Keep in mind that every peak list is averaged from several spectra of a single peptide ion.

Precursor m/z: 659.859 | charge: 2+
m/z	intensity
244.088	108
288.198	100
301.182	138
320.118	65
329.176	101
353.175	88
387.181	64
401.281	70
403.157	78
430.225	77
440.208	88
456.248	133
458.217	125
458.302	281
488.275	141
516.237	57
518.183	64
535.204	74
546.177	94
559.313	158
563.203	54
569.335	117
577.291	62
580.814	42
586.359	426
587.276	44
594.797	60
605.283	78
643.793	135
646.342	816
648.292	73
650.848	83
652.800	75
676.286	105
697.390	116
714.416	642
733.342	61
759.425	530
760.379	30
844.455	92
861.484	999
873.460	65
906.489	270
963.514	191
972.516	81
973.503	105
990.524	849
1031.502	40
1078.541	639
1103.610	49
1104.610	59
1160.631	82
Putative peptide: ASGLEFQQGLIR, very high, 99%
Mods: none | Explained intensity: 55% | Bonds covered: 9 of 11
Annotation:
288.198 y2 +IR
401.281 y3 +L
458.302 y4 +G
586.359 y5 +Q
714.416 y6 +Q
861.484 y7 +F
990.524 y8 +E
1103.610 y9 +L
1160.631 y10 +G
580.814 y10++
329.176 b4
458.217 b5 +E
605.283 b6 +F
733.342 b7 +Q
1031.502 b10 +QGL
569.335 y5-NH3
697.390 y6-NH3
844.455 y7-NH3
972.516 y8-H2O
973.503 y8-NH3
440.208 b5-H2O
587.276 b6-H2O
301.182 a4
430.225 a5
577.291 a6
650.848 prec-H2O++
387.181 SGLE internal
1104.610 y9 iso1

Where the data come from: Sample: Zea mays. Fragmentation was done with CID.